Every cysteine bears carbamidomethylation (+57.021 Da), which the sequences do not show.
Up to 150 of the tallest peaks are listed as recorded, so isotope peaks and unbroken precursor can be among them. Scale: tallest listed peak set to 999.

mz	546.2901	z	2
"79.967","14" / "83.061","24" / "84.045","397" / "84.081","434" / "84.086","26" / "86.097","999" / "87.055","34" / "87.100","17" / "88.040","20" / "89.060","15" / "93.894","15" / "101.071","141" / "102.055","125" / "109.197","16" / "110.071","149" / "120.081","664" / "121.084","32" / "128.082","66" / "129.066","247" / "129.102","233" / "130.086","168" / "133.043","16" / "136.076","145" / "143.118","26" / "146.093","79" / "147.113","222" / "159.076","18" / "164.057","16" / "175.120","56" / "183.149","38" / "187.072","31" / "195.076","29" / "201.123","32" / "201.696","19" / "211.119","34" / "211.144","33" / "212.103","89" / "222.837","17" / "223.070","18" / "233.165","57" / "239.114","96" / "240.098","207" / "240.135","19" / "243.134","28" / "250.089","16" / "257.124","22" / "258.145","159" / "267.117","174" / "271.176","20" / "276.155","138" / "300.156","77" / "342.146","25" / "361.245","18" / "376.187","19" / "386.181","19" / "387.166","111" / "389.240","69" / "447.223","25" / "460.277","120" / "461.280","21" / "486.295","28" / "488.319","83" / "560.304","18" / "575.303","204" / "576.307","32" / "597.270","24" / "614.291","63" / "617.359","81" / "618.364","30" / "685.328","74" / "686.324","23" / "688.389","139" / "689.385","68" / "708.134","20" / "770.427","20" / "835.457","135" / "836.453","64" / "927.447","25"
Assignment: QQFLDALEK
Estimated confidence: 99%
Could also be: nothing close
PTMs: none
Elemental formula: C49H78N12O16
Theoretical neutral mass: 1090.5659 Da
Precursor mass error: -0.2 ppm
Backbone bonds with an ion: 7 of 8
Protein: Signal recognition particle protein (ffh, P56005)
Protein positions: 65-73
Neutral mass: 1090.566 Da
Residues whose order the peaks leave open: none
Fragment assignments: 147.11 y_1, 276.16 y_2, 389.24 y_3, 460.28 y_4, 575.30 y_5, 688.39 y_6, 835.46 y_7, 257.12 b_2, 129.10 y_1-H2O, 130.09 y_1-NH3, 258.15 y_2-H2O, 239.11 b_2-H2O, 240.10 b_2-NH3, 386.18 b_3-H2O, 387.17 b_3-NH3, 614.29 b_5-H2O, 685.33 b_6-H2O, 927.45 b_8-H2O, 101.07 a_1, 159.08 int. DA-CO, 187.07 int. DA, 243.13 int. LE, 300.16 int. LDA, 376.19 int. FLD, 447.22 int. FLDA, 84.05 immonium E-H2O, 84.08 immonium K-NH3, 86.10 immonium L/I, 88.04 immonium D, 102.06 immonium E, 120.08 immonium F, 87.10 immonium L/I M+1, 121.08 immonium F M+1, 461.28 y_4 M+1, 576.31 y_5 M+1, 836.45 y_7 M+1

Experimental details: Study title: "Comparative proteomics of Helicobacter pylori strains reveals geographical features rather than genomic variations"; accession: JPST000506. Conditions of this sample: organism: Helicobacter pylori. Digest: trypsin.